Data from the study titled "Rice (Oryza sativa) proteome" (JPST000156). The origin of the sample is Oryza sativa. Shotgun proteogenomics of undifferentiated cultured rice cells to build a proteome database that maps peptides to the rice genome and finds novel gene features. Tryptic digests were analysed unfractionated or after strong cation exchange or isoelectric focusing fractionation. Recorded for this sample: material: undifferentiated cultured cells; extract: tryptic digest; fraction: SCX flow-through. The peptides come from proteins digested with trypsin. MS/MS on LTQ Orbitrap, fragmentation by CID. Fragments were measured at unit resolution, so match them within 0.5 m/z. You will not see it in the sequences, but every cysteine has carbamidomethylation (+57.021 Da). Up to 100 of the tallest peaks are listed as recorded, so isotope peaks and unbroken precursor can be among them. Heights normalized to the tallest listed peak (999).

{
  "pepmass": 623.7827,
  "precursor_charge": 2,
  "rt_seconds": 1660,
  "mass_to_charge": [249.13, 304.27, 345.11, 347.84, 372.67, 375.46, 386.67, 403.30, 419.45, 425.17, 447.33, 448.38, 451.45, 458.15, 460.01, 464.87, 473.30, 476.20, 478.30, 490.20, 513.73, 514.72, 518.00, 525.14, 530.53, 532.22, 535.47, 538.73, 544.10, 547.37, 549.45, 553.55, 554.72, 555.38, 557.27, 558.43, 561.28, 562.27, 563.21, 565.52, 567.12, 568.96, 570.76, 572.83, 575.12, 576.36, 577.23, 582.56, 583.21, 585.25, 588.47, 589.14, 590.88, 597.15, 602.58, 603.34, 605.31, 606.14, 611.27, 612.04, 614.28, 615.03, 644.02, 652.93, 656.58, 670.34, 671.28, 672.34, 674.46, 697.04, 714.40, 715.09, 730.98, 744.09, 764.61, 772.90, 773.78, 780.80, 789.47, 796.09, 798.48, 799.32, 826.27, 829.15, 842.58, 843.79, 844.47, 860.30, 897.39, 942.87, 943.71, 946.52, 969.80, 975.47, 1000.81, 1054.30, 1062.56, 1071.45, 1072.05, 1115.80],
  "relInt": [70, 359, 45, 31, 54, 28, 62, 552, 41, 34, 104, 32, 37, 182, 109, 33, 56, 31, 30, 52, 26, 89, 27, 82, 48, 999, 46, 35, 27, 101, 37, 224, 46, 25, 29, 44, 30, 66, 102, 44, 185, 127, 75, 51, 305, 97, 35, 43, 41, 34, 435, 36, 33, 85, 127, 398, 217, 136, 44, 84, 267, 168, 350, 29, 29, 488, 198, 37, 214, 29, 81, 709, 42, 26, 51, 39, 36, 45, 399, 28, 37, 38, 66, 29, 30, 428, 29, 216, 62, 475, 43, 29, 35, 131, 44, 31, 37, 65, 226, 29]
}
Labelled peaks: 304.27 is y2+ +ER, 403.30 is y3+ +V, 532.22 is y4+ +E, 603.34 is y5+ +A, 674.46 is y6+ +A, 789.47 is y7+ +D, 860.30 is y8+ +A, 975.47 is y9+ +D, 1062.56 is y10+ +S, 567.12 is y11++ +A, 458.15 is b5+, 644.02 is b7+ +DA, 715.09 is b8+ +A, 844.47 is b9+ +E, 585.25 is y5-H2O+, 826.27 is b9-H2O+, 615.03 is precursor-H2O++
Call: (ac)-AASDADAAEVER
Confidence: near certain
Modifications: acetylation on the N-terminus; Error: +2.8 ppm; Matched intensity: 42%; Bond coverage: 10 of 11; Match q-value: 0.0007; Species: Oryza sativa; Observed mass: 1245.551 Da; Residues the ladder does not order: E11-R12